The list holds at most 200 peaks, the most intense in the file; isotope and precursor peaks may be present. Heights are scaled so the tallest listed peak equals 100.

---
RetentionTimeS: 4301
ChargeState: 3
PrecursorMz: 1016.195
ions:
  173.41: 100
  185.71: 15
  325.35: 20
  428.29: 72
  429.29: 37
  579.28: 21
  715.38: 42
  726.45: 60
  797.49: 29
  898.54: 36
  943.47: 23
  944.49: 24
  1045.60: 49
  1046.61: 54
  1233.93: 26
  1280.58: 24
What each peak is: 428.29 y4 | 726.45 y7 | 797.49 y8 | 898.54 y9 | 1045.60 y10 | 943.47 b8 | 429.29 y4 isotope | 1046.61 y10 isotope
Peptide matches:
* DIPDFLEISLEMLGEAEVFTAGQIPLAK (confidence 0.60)

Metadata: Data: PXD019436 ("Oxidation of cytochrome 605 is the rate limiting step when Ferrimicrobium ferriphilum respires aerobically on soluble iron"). The sample derives from Ferrimicrobium acidiphilum DSM 19497. Sample conditions: strain: DSM 19497; material: cells. Digestion of the proteins employed trypsin. Instrument and fragmentation method: Orbitrap Fusion, HCD.